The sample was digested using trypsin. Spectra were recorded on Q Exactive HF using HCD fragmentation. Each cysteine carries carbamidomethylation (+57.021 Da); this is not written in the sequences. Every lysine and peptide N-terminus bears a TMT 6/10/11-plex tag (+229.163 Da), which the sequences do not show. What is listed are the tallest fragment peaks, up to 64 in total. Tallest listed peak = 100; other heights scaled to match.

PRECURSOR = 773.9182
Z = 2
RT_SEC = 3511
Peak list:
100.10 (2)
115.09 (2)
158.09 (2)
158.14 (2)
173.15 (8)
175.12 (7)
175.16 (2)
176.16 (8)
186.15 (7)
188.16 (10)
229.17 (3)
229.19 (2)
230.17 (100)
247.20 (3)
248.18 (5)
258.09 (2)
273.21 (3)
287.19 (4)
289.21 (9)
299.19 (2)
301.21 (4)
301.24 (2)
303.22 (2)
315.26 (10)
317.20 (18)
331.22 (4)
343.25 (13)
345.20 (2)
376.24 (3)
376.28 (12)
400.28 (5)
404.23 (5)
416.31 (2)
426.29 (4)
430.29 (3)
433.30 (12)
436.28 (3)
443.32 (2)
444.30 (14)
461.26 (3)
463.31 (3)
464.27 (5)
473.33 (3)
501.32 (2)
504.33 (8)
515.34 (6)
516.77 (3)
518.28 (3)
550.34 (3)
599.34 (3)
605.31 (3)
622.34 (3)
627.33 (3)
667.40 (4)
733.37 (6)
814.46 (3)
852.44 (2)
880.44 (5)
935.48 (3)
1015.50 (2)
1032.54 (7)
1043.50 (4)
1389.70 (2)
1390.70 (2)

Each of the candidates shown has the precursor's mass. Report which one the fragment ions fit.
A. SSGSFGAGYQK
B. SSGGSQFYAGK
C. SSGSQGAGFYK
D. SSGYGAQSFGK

Option: B; peptide: SSGGSQFYAGK. In terms of matched b and y ions, the counts are 8 for A, 13 for B, 6 for C and 7 for D.

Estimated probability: 99%
Peak annotations: 230.17: whole tag, 289.21: a1, 317.20: b1, 376.24: a2, 376.28: y1, 404.23: b2, 433.30: y2, 461.26: b3, 504.33: y3, 518.28: b4, 605.31: b5, 667.40: y4, 733.37: b6, 814.46: y5, 852.44: a7, 880.44: b7, 1015.50: a8, 1043.50: b8